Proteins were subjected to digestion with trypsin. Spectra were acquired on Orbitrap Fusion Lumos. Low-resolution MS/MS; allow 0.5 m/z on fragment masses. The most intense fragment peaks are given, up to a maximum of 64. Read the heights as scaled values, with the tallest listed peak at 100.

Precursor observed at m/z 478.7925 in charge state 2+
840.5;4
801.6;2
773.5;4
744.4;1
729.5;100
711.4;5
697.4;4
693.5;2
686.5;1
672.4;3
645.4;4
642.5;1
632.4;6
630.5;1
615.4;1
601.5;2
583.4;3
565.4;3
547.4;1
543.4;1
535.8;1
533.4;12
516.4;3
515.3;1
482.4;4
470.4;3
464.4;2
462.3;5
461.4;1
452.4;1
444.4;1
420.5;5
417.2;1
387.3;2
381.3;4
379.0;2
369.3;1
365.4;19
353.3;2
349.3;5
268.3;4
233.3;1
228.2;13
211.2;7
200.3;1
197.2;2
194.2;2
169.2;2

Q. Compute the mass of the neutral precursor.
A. In daltons, 955.570, from (m/z − 1.00728) × 2.

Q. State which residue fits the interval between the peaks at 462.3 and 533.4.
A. The peaks are 71.1 apart, matching alanine (A) with residue mass 71.0.

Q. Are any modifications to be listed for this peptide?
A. Nope.

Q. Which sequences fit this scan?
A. VQPVALTTK
Confidence: 99%

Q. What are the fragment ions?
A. 211.2 b2-17, 228.2 b2, 349.3 y3, 365.4 y7^2, 462.3 y4, 516.4 y5-17, 533.4 y5, 632.4 y6, 711.4 y7-18, 729.5 y7, 840.5 y8-17

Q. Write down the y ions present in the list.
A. y3, y4, y5, y6 and y7.